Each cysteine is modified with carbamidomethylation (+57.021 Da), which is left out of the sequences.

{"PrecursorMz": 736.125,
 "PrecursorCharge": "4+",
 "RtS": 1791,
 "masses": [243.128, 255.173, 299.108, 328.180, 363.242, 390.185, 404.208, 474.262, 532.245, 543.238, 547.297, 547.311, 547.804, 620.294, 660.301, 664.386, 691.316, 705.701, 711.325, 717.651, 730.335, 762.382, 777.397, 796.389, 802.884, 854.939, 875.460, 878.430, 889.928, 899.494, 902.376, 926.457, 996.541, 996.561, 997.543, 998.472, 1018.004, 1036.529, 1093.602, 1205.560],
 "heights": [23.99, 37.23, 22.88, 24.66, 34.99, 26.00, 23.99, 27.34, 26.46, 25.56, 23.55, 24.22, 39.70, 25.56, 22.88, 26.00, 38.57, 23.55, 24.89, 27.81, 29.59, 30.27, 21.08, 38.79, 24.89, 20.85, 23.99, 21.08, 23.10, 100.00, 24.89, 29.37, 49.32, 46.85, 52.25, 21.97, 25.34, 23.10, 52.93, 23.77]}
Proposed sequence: KKDFCNDLSTTAPLWAPPPVTAPGTTR, 0.60
Neutral mass: 2940.471 Da
Peak assignments: y9 899.494; y10 996.541; y11 1093.602; y11++ 547.297; b12++ 691.316; b14++ 796.389; y10 isotope 997.543

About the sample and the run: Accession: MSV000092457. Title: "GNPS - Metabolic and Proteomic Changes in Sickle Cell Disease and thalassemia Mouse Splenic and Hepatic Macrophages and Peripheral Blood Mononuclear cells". Sample species: Mus musculus. Recorded for this sample: material: spleen macrophages; health: beta-thalassemia; genotype: Hbbth3/+ (heterozygous beta1/beta2 globin deletion). The protease here was trypsin. The instrument in this experiment was timsTOF Pro 2.